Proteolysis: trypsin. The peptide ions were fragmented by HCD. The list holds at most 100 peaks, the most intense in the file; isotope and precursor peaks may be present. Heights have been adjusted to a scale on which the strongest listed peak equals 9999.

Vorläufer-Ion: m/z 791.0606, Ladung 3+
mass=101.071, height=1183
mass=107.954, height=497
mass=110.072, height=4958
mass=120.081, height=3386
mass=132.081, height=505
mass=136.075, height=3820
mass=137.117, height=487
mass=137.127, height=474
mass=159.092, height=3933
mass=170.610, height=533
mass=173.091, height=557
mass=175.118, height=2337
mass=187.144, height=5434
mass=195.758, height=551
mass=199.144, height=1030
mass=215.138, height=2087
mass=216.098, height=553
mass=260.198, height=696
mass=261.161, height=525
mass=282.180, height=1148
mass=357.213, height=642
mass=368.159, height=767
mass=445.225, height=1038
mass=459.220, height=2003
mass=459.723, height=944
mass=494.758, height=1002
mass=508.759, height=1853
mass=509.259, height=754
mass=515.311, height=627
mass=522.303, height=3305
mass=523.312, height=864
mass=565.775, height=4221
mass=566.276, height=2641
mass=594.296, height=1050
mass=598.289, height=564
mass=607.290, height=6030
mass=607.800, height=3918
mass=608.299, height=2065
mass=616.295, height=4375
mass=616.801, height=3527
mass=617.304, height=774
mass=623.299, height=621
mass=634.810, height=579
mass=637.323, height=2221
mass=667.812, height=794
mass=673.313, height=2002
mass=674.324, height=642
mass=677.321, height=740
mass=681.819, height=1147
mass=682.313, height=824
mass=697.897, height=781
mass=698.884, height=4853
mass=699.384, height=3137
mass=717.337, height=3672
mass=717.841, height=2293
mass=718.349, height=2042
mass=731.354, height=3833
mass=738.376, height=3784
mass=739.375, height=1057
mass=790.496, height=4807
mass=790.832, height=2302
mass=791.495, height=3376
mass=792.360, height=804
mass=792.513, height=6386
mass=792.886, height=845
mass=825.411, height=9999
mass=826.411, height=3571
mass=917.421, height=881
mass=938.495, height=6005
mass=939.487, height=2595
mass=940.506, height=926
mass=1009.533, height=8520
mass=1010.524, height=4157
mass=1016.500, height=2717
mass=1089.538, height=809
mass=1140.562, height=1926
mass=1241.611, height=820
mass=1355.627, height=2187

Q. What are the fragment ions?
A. y1 (175.118), y4 (522.303), y5 (637.323), y6 (738.376), y7 (825.411), y8 (938.495), y9 (1009.533), y10 (1140.562), y11 (1241.611), b2 (215.138), b6 (594.296), b7 (731.354), b8 2+ (459.220), b9 (1016.500), b9 2+ (508.759), b10 2+ (565.775), b11 2+ (616.295), b12 2+ (681.819), b13 2+ (717.337), b11-H2O 2+ (607.290), b12-NH3 2+ (673.313), a2 (187.144), internal NT (216.098), immonium Q (101.071), immonium H (110.072), immonium Y (136.075), immonium W (159.092), b8 2+ iso1 (459.723), b9 2+ iso1 (509.259), b10 2+ iso1 (566.276), b11 2+ iso1 (616.801), b11 2+ iso2 (617.304), b13 2+ iso1 (717.841), y6 iso1 (739.375), y7 iso1 (826.411)

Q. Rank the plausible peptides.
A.
1. TLQGHGHWVNTMALSTDYALR - secure, 99%